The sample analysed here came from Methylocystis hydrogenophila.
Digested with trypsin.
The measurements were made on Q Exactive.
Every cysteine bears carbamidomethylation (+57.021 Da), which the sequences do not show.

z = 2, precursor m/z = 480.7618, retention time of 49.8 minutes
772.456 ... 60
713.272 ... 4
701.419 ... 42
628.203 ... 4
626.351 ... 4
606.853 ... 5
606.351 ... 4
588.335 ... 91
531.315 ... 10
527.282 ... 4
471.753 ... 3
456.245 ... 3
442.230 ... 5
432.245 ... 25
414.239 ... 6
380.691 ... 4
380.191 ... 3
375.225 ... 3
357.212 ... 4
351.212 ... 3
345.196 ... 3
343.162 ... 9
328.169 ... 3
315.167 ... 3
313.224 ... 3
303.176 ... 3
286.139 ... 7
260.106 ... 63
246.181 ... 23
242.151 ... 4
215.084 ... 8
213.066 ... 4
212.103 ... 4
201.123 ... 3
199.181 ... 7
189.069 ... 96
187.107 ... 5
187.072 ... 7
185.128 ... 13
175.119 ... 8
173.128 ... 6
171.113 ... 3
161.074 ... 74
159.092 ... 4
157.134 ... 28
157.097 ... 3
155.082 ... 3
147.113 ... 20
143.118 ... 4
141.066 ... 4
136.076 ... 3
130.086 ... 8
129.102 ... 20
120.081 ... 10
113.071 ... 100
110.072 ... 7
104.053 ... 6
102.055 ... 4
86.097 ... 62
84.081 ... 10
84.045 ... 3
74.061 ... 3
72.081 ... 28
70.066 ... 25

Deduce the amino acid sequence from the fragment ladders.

The 2+ precursor ion, m/z 480.7618, has neutral mass 959.509 Da.

y series | from C-terminus | start H2O + H+ (19.018):
y1 147.113: +128.095 = K
y2 246.181: +99.068 = V
y3 375.225: +129.044 = E
y4 432.245: +57.020 = G
y5 531.315: +99.070 = V
y6 588.335: +57.020 = G
y7 701.419: +113.084 = L/I
y8 772.456: +71.037 = A
Delta (MH+ - last y): 188.06 = possibly G + M, or S + T (order not shown)

b ladder, read from the N-terminal end, beginning with a proton (1.007):
b2 189.069: +188.062 = possibly G + M, or S + T (order not shown)
b3 260.106: +71.037 = A

Result: [188.062]ALGVGEVK, incomplete where a mass is shown. L stands for leucine or isoleucine, which have the same mass.

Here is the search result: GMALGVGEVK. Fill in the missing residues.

188.062: GM, 188.062 by calculation
Total: 959.511 Da calculated, 959.509 Da from the precursor.

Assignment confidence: secure
Assignments:
  189.07 b2
  588.34 y6
  161.07 a2
  260.11 b3
  86.10 imm(L/I)
  772.46 y8
  701.42 y7
  157.13 int. AL-CO
  72.08 imm(V)
  432.25 y4
  246.18 y2
  147.11 y1
  129.10 y1-H2O
  185.13 int. AL
  531.32 y5
  84.08 imm(K-NH3)
  343.16 int. GVGE
  130.09 y1-NH3
  286.14 int. VGE
  187.07 int. GE
  104.05 imm(M)
  414.24 y4-H2O
  143.12 int. LG-CO
  102.06 imm(E)
  242.15 int. ALG
  357.21 y3-H2O
  157.10 int. GV
  375.23 y3
  171.11 int. LG
  84.05 imm(E-H2O)
  351.21 y7++
  471.75 prec-H2O++